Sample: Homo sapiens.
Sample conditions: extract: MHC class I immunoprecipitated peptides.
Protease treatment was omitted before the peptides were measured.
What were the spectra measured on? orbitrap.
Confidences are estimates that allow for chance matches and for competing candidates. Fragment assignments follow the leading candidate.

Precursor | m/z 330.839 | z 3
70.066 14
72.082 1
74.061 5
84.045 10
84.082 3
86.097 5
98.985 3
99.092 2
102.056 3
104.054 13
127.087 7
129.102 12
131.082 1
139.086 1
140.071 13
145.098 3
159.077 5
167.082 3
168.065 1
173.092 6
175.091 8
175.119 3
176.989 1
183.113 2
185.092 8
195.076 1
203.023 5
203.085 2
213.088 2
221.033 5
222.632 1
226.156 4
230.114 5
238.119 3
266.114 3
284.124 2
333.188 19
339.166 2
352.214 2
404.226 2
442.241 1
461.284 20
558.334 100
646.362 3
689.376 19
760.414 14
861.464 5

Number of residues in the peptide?
Number of residues: 9.

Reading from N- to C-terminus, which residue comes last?
R, arginine.

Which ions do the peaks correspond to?
70.066 -> P immonium, 74.061 -> T immonium, 84.045 -> E-H2O immonium, 84.082 -> K-NH3 immonium, 102.056 -> a1, 104.054 -> M immonium, 131.082 -> GT-CO internal, 145.098 -> TA-CO internal, 159.077 -> GT internal, 173.092 -> TA internal, 175.091 -> AM-CO internal, 175.119 -> y1, 203.085 -> AM internal, 213.088 -> b2-H2O, 222.632 -> y4-NH3²⁺, 226.156 -> PK internal, 284.124 -> b3-H2O, 333.188 -> y3, 461.284 -> y4, 558.334 -> y5, 689.376 -> y6, 760.414 -> y7, 861.464 -> y8

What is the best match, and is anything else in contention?
ETAMPKGTR
Confidence: secure, 99%

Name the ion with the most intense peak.
m/z 558.334 represents y5, namely the last 5 residues (PKGTR), charge 1+.